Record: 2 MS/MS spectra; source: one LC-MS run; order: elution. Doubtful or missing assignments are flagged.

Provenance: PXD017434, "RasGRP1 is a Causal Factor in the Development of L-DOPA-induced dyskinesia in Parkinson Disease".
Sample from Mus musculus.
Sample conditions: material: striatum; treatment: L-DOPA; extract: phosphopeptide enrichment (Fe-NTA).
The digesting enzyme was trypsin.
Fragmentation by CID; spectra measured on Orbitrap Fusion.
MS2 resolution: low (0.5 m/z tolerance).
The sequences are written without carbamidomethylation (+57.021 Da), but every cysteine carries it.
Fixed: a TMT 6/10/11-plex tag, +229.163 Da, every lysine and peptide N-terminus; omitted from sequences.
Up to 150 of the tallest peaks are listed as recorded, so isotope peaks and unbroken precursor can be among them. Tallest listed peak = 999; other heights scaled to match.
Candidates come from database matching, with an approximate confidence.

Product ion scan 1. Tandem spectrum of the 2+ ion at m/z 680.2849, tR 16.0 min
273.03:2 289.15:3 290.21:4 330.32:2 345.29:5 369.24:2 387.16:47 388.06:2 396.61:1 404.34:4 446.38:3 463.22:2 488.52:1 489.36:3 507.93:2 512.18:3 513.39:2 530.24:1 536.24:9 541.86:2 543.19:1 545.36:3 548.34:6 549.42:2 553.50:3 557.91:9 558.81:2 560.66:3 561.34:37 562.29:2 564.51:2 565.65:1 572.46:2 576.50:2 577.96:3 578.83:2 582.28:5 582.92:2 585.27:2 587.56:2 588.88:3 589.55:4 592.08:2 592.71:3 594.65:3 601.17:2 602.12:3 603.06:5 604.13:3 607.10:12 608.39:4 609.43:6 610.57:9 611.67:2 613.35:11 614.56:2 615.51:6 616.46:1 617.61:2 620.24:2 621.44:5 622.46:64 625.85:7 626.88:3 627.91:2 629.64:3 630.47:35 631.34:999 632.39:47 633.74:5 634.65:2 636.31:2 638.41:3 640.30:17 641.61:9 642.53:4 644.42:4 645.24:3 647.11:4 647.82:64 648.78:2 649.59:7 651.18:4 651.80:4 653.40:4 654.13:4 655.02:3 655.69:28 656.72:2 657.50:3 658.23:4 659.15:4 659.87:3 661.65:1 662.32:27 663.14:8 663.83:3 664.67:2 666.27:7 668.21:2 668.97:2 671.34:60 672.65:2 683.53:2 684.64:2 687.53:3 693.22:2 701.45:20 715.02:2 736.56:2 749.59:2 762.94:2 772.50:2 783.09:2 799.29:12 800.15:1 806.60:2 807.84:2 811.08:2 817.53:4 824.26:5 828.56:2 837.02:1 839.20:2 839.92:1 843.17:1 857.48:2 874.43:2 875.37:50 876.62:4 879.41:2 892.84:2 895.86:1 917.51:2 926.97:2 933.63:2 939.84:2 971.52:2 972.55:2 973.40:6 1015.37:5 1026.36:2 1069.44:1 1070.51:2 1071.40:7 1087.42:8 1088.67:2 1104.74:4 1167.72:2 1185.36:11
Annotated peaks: y3 387.16, b3 561.34, y7-H3PO4 701.45, b4-H3PO4 630.47, b7-H3PO4 875.37, parent-H3PO4²⁺ 631.34, parent-H2O²⁺ 671.34, y3 iso1 388.06, b3 iso1 562.29
Top hit: DTDS[+79.9663]TGSPDR
Reliability: low, 45%
Runners-up: DTDSTGS[+79.9663]PDR - low, 40%; DTDST[+79.9663]GSPDR - very low, 5%

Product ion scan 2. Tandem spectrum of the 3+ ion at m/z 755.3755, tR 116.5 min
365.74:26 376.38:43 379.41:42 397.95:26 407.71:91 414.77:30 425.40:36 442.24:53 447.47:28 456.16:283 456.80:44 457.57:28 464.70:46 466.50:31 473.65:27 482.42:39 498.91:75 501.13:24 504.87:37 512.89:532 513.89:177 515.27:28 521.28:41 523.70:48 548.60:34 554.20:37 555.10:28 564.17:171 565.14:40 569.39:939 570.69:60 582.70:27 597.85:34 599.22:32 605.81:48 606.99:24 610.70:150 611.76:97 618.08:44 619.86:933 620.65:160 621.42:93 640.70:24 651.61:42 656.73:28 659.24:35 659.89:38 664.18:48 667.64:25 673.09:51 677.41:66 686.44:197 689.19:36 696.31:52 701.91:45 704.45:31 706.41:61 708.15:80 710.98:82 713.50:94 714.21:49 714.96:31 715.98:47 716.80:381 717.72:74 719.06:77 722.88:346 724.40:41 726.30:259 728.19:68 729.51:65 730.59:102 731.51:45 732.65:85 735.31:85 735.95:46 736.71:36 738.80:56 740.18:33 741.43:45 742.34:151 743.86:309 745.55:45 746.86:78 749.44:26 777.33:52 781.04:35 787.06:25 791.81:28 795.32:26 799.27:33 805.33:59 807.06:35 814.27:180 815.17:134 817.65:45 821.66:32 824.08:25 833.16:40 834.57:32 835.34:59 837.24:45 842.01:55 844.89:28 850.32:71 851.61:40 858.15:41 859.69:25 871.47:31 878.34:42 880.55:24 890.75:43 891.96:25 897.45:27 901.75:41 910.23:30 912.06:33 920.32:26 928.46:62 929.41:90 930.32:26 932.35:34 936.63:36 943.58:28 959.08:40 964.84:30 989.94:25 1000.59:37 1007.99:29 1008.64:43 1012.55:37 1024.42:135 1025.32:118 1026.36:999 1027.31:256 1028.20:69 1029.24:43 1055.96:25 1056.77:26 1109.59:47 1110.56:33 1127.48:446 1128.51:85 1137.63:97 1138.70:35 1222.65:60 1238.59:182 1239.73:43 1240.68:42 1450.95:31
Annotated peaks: y6 714.21, y8 929.41, y9 1026.36, y10 1127.48, y10²⁺ 564.17, y13²⁺ 726.30, b6 686.44, b8 814.27, b8²⁺ 407.71, b10 1024.42, b10²⁺ 512.89, b11 1137.63, b11²⁺ 569.39, b12 1238.59, b12²⁺ 619.86, y9-H3PO4 928.46, y13-H2O²⁺ 716.80, b12-H2O²⁺ 610.70, b9²⁺ or y8-H2O²⁺ 456.16, parent-H3PO4³⁺ 722.88, y8 iso1 930.32, y9 iso1 1027.31, y10 iso1 1128.51, b11 iso1 1138.70, b12 iso1 1239.73
Top hit: SPSGGAAGPLLTPSQS[+79.9663]LDGSR
Reliability: low, 50%
Runners-up: SPSGGAAGPLLTPSQSLDGS[+79.9663]R - low, 45%